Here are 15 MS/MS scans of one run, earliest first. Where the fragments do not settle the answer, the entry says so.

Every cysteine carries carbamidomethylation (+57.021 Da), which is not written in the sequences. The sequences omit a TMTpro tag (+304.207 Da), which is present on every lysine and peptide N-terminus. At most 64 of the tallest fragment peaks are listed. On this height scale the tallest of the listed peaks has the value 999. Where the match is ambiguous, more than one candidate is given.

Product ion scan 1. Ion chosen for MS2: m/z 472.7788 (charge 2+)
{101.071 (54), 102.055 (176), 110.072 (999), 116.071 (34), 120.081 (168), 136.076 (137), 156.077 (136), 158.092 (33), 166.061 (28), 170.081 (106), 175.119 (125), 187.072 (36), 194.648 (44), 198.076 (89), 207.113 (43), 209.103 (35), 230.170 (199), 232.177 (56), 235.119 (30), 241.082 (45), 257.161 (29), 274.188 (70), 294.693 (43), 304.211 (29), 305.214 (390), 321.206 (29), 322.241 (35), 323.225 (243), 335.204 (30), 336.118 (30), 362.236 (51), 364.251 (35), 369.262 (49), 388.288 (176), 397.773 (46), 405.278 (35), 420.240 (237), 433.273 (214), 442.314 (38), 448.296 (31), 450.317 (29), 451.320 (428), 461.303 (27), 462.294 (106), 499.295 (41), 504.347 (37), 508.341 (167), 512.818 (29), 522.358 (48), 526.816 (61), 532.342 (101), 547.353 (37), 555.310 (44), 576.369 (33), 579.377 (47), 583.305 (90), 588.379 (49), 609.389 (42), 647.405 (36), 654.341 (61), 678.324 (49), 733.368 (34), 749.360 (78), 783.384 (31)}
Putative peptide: no reliable match
Observed mass: 943.543 Da

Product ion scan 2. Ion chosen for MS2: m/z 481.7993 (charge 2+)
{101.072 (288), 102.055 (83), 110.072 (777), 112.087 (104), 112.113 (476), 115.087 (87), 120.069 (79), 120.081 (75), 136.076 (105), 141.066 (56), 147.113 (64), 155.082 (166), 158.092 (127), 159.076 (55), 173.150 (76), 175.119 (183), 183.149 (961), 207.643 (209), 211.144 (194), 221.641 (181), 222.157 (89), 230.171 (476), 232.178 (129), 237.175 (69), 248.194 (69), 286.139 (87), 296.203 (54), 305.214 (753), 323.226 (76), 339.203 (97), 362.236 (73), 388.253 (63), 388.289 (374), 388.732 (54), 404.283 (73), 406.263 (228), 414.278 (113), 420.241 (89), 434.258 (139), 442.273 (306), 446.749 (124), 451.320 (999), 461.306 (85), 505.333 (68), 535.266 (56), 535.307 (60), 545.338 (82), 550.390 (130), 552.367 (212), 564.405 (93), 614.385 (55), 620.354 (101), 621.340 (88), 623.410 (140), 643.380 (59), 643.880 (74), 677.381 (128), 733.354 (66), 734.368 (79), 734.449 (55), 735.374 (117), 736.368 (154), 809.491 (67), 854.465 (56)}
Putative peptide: unknown
Observed mass: 961.584 Da

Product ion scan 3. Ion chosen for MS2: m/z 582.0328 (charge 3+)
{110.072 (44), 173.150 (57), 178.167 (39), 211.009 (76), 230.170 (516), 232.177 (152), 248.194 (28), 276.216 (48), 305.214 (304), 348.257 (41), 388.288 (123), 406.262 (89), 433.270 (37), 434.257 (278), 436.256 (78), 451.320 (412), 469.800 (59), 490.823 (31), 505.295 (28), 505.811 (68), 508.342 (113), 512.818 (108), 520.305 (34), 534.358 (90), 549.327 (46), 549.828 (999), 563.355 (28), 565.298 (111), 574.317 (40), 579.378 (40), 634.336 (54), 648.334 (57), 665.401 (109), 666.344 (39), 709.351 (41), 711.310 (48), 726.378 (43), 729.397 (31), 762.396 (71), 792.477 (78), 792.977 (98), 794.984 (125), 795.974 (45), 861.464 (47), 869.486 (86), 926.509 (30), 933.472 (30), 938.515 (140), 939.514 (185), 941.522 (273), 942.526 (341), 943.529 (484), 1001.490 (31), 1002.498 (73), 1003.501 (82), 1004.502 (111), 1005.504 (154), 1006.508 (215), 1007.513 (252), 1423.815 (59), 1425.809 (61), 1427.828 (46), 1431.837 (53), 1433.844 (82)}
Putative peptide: EAEQVKK - 0.90
Elemental formula: C59[13C]21H137N13[15N]6O22
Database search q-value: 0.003
Observed mass: 1743.077 Da
Labelled peaks:
  305.214 cleaved tag
  406.262 a1
  434.257 b1
  451.320 y1
  505.295 b2
  634.336 b3
  762.396 b4
  861.464 b5

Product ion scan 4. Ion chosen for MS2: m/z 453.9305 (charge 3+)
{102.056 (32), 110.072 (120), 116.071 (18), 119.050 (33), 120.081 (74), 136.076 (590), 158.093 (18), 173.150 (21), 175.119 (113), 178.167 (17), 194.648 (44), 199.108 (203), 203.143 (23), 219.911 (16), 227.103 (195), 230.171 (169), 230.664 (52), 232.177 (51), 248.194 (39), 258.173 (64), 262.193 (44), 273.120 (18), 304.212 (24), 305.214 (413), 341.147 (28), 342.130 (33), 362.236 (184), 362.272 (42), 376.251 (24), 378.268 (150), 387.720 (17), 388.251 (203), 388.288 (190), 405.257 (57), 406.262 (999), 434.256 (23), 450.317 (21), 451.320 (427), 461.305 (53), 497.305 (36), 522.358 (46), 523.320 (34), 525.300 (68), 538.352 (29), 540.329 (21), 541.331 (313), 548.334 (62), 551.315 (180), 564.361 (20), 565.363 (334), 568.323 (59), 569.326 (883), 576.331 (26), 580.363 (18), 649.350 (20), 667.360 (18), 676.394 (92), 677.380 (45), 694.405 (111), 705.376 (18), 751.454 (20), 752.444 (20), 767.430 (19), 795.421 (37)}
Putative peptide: none found
Observed mass: 1358.770 Da

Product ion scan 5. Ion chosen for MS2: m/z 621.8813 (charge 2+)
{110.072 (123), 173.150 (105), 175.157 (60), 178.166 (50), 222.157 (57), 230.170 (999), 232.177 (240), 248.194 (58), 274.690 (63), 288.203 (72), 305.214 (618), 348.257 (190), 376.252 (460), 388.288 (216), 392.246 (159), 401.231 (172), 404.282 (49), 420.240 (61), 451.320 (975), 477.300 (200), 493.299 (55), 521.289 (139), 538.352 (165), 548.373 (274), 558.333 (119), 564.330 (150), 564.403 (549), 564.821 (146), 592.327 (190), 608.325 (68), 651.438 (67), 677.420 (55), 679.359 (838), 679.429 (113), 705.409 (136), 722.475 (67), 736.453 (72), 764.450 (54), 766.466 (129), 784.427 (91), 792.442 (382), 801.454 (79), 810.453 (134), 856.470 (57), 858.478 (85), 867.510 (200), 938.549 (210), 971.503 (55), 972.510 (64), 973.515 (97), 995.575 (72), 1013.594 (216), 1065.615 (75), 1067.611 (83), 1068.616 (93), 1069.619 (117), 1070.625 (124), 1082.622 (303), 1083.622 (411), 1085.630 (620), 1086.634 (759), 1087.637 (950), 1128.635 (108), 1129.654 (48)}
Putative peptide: DTAIHLLR - 0.70
Observed mass: 1241.748 Da
Labelled peaks:
  110.072 H immonium
  288.203 y2
  305.214 cleaved tag
  392.246 a1
  420.240 b1
  493.299 a2
  521.289 b2
  538.352 y4
  564.330 a3
  592.327 b3
  651.438 y5
  677.420 a4
  705.409 b4
  722.475 y6
  1068.616 b7
  1069.619 b7 M+1
  1070.625 b7 M+2

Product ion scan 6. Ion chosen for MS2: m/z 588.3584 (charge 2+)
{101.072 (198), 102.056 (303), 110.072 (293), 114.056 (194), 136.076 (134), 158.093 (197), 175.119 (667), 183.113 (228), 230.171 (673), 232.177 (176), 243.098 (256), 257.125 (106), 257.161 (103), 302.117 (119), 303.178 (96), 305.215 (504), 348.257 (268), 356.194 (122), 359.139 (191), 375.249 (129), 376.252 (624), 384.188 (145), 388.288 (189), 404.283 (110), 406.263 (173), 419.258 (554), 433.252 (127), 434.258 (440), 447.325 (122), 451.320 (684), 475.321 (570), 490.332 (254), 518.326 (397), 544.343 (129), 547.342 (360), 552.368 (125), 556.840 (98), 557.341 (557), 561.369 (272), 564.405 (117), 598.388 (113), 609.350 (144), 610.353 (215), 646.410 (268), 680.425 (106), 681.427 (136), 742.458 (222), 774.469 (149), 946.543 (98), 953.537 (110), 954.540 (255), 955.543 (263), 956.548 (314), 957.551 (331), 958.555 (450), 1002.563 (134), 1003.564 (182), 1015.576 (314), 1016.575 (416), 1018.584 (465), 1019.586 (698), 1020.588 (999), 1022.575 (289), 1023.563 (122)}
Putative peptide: ELVQQVR - 0.65
Observed mass: 1174.702 Da
Labelled peaks:
  101.072 Q immonium
  102.056 E immonium
  158.093 y1-NH3
  175.119 y1
  257.161 y2-NH3
  305.215 cleaved tag
  406.263 a1
  434.258 b1
  547.342 b2
  646.410 b3
  742.458 y6
  774.469 b4

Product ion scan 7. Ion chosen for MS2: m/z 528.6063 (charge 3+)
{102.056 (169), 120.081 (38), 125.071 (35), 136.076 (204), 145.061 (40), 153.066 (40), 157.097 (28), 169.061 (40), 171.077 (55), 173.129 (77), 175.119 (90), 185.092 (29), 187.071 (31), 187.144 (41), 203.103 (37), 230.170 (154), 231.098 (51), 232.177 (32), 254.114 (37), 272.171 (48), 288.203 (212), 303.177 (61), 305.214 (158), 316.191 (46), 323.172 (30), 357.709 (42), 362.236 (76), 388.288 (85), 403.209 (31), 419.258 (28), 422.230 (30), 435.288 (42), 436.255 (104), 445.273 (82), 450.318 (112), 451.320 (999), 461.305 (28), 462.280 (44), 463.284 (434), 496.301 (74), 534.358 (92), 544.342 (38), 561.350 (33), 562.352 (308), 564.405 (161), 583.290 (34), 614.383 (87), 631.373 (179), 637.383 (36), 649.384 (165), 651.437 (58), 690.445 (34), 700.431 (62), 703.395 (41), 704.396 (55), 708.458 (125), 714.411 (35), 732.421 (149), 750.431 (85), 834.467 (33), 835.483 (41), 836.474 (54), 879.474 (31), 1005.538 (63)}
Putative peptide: MM(ox)GDSGAYK - 0.30
Observed mass: 1582.797 Da
Labelled peaks:
  136.076 Y immonium
  305.214 cleaved tag
  436.255 b1
  451.320 y1
  583.290 b2
  614.383 y2

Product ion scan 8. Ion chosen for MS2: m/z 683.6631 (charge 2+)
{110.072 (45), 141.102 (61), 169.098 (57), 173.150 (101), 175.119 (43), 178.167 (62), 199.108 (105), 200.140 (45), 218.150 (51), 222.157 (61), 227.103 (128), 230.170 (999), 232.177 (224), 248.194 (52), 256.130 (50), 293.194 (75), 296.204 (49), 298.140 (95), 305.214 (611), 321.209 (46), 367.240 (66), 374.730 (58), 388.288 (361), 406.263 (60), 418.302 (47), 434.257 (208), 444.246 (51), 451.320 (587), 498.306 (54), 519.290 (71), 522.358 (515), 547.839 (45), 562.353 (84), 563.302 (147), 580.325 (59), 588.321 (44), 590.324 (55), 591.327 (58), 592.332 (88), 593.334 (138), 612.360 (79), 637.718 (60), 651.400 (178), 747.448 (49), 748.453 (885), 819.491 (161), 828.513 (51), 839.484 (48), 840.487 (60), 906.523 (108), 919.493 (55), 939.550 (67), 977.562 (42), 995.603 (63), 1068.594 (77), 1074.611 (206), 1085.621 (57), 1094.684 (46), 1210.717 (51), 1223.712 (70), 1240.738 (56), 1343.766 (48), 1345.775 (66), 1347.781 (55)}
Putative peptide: none found
Observed mass: 1365.312 Da

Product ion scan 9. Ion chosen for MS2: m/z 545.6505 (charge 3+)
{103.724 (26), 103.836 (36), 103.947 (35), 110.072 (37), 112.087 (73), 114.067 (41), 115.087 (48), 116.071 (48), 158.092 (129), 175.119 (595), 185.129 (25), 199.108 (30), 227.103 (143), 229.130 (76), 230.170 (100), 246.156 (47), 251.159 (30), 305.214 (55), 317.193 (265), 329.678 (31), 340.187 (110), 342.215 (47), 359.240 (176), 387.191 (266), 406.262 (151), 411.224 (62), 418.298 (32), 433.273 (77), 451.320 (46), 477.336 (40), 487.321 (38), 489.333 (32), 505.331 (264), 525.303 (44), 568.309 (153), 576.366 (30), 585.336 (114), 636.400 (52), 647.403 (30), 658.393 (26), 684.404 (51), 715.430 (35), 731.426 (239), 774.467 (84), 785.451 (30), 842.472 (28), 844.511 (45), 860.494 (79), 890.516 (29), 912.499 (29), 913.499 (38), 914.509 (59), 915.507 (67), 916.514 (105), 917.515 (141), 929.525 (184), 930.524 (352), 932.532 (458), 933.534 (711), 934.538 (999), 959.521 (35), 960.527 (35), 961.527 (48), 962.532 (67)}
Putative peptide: SHEDLLGGAK - 0.30 / QNDVVLRM(ox)LAR - 0.15
Another sequence also explains some of the peaks.
Observed mass: 1633.930 Da
Labelled peaks under the best match:
  110.072 H immonium
  305.214 cleaved tag
  329.678 b3 2+
  387.191 b4 2+
  451.320 y1
  505.331 y2-NH3
  636.400 y4

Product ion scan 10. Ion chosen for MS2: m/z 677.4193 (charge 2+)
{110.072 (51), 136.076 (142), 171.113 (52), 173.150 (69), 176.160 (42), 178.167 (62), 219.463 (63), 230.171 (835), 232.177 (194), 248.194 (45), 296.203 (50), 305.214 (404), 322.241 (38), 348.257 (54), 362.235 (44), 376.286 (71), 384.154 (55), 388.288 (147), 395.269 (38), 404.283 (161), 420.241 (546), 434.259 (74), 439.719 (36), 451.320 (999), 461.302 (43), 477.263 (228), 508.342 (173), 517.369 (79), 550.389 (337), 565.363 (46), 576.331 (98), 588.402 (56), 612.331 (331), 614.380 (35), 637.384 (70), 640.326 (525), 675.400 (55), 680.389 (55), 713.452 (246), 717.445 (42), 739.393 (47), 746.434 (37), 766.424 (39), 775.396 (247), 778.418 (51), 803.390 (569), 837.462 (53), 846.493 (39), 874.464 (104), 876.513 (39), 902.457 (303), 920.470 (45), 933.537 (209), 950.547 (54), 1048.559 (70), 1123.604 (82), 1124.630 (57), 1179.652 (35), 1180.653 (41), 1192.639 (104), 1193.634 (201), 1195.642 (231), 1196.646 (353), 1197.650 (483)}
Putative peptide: VLAEEGK - 0.90
Elemental formula: C48[13C]14H106N10[15N]4O18
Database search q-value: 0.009
Observed mass: 1352.824 Da
Labelled peaks:
  305.214 cleaved tag
  376.286 a1
  404.283 b1
  451.320 y1
  508.342 y2
  517.369 b2
  588.402 b3
  637.384 y3
  717.445 b4
  766.424 y4
  837.462 y5
  846.493 b5
  950.547 y6

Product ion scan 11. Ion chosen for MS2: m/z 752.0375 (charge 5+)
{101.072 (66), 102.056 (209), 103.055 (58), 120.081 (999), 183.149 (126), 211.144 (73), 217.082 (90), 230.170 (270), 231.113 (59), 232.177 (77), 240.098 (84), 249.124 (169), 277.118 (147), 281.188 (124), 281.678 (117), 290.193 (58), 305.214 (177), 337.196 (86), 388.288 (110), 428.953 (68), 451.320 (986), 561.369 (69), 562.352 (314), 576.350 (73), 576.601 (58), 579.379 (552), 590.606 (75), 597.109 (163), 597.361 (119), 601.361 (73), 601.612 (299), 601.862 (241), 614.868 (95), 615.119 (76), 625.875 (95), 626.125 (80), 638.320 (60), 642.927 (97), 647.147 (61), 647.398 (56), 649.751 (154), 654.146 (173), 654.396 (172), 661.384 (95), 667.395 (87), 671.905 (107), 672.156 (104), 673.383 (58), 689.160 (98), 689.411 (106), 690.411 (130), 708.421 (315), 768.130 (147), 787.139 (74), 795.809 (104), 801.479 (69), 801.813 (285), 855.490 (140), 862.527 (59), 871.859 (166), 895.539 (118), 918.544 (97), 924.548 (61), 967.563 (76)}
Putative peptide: unassigned
Observed mass: 3755.151 Da

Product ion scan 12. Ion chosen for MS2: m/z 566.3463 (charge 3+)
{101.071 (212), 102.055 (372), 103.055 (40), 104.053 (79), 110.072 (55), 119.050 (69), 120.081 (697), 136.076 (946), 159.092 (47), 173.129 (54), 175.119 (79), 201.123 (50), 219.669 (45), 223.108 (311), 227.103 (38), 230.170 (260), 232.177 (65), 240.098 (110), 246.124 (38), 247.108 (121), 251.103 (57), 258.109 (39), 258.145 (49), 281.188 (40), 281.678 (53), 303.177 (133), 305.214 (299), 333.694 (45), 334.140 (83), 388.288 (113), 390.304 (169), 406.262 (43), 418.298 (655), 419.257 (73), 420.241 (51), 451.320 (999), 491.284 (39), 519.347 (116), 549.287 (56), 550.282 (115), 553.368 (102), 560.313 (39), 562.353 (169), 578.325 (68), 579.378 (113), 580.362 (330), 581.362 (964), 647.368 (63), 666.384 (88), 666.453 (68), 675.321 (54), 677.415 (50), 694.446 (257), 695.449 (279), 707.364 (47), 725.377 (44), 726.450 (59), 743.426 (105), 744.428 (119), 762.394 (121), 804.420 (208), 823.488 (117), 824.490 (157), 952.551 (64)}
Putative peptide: no reliable match
Observed mass: 1696.017 Da

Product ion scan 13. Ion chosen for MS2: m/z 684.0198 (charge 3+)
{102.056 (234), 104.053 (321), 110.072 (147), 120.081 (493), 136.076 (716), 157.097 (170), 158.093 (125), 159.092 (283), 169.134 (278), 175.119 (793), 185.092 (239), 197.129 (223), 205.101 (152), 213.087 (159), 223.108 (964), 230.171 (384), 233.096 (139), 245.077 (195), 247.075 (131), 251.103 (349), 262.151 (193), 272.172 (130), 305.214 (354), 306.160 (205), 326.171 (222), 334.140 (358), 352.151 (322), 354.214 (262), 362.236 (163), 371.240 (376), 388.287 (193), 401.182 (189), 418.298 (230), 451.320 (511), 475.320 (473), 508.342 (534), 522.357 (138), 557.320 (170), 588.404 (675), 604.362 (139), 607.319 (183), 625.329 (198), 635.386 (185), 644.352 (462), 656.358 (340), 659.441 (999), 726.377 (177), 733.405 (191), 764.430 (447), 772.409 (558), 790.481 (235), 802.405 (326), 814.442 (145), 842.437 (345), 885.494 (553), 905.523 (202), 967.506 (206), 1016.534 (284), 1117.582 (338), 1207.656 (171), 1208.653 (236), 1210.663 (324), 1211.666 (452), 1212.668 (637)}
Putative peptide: unknown
Observed mass: 2049.038 Da

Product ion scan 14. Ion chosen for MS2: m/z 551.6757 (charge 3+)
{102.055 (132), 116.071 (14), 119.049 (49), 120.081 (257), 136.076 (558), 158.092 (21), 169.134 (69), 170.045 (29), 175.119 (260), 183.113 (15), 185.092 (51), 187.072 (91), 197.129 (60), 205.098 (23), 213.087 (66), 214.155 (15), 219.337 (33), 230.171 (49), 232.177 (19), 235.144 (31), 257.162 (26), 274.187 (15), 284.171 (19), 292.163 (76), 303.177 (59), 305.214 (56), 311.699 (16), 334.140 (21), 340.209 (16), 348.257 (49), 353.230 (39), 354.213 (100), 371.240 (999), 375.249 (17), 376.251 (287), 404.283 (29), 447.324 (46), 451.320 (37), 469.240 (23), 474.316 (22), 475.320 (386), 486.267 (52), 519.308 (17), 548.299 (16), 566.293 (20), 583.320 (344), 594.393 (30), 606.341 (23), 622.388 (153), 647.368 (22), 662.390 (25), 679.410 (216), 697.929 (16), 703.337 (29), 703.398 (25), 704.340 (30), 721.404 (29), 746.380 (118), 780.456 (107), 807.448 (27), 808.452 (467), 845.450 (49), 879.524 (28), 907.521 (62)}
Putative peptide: IFGGGNKPVR - 0.80
Observed mass: 1652.005 Da
Labelled peaks:
  120.081 F immonium
  158.092 y1-NH3
  175.119 y1
  257.162 y2-NH3
  274.187 y2
  305.214 cleaved tag
  353.230 y3-H2O
  354.213 y3-NH3
  371.240 y3
  594.393 a3
  622.388 b3
  679.410 b4

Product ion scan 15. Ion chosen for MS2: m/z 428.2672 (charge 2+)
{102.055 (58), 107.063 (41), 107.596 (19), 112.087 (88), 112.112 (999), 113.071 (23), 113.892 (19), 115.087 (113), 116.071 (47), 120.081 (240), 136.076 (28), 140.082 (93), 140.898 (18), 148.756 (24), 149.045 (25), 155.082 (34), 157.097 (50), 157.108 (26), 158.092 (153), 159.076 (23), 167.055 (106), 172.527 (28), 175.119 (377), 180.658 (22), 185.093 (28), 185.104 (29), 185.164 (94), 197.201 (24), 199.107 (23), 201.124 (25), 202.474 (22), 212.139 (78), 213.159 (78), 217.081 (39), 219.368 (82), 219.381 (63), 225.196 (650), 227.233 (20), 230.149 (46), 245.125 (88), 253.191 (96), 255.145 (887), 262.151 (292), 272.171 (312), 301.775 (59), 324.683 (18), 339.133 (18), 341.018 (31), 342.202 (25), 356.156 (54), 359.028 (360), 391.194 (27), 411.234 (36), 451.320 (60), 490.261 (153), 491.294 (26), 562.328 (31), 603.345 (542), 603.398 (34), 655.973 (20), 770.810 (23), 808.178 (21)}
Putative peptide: unidentified
Observed mass: 854.520 Da

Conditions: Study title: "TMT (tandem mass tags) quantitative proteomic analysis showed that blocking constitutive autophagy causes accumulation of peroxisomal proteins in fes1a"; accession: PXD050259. The sample is from Arabidopsis thaliana. The protease here was trypsin. Which instrument and fragmentation? Q Exactive HF and HCD.